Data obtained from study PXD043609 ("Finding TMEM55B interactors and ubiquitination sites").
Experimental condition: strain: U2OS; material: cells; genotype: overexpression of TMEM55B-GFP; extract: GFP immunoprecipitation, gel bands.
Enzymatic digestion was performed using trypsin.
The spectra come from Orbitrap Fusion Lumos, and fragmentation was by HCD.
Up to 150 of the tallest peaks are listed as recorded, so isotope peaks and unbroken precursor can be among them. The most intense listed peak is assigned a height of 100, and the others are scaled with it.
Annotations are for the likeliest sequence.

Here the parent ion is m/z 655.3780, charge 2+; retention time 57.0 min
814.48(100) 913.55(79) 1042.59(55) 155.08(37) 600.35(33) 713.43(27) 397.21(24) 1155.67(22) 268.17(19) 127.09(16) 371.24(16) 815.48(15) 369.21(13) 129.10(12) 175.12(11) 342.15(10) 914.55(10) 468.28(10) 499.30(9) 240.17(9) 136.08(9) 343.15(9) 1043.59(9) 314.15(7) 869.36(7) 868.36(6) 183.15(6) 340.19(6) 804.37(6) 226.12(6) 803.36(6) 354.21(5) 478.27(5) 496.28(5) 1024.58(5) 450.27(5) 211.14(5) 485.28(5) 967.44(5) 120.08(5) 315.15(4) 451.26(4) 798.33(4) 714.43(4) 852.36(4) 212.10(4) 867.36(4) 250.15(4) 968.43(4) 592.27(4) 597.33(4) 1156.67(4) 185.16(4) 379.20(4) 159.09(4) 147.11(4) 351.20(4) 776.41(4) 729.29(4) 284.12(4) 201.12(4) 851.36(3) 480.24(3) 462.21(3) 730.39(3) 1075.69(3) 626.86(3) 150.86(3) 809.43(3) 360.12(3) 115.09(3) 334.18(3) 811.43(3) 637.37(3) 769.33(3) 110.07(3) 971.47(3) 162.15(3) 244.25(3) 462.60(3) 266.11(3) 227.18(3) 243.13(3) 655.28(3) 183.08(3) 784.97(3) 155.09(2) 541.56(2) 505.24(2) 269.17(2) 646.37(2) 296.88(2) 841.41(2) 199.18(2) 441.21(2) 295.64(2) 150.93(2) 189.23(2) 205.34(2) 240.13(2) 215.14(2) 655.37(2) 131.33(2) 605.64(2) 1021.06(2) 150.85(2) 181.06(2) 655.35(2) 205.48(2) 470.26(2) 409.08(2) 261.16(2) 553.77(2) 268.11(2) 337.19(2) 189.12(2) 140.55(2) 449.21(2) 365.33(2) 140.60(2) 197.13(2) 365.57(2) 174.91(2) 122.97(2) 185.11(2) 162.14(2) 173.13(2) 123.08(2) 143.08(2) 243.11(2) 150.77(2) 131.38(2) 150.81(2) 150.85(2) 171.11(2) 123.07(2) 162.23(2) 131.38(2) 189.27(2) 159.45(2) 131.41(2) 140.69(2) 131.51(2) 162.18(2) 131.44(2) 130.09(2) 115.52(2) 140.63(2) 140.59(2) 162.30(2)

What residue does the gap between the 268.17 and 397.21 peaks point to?
Spacing 129.04 -> glutamate (E), residue mass 129.04.

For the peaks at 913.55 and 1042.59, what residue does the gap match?
The difference is 129.04, which corresponds to glutamate (E), residue mass 129.04.

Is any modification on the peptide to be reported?
No modification to report.

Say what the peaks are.
127.09 a(2); 155.08 b(2); 173.13 internal VT-CO; 175.12 y(1); 183.15 internal PL-CO; 197.13 internal PV; 201.12 internal VT; 211.14 internal PL; 215.14 internal TL; 226.12 internal QP; 240.17 a(3); 243.13 internal LE; 250.15 b(3)-H2O; 268.17 b(3); 269.17 b(3) iso1; 340.19 internal PLE; 354.21 y(3)-NH3; 369.21 a(4); 371.24 y(3); 379.20 b(4)-H2O; 397.21 b(4); 468.28 a(5); 478.27 b(5)-H2O; 496.28 b(5); 499.30 y(4); 597.33 b(6); 600.35 y(5); 626.86 y(11)²⁺; 646.37 precursor-H2O²⁺; 713.43 y(6); 714.43 y(6) iso1; 814.48 y(7); 815.48 y(7) iso1; 913.55 y(8); 914.55 y(8) iso1; 1024.58 y(9)-H2O; 1042.59 y(9); 1043.59 y(9) iso1; 1155.67 y(10); 1156.67 y(10) iso1

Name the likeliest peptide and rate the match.
GPLEVTLTQPVR (very high)